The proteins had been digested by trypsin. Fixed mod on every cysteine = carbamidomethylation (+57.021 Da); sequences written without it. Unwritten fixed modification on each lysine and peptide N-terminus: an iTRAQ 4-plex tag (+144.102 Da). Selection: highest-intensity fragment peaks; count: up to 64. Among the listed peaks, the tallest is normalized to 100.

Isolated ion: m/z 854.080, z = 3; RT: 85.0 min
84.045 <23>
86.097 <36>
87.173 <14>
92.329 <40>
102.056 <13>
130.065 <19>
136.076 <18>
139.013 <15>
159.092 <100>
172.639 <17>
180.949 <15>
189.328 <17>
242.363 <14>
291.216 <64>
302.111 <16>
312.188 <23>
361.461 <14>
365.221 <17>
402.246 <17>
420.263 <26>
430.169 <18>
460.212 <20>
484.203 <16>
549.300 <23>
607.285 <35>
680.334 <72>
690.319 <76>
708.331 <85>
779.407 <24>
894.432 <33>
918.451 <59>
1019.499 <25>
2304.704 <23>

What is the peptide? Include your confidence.
1) EGEFTPITWDQAFDVMEEK (99%)

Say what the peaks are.
84.045 [imm(E-H2O)], 86.097 [imm(L/I)], 102.056 [imm(E)], 159.092 [imm(W)], 291.216 [y1], 302.111 [int. WD], 402.246 [y2-H2O], 420.263 [y2], 430.169 [int. WDQ], 460.212 [b3], 549.300 [y3], 607.285 [b4], 680.334 [y4], 690.319 [b5-H2O], 708.331 [b5], 779.407 [y5], 894.432 [y6], 918.451 [b7], 1019.499 [b8]

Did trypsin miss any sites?
Zero.

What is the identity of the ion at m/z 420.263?
m/z 420.263 = y2; the last 2 residues (EK), charge 1+.

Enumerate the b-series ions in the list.
b3, b4, b5, b7 and b8.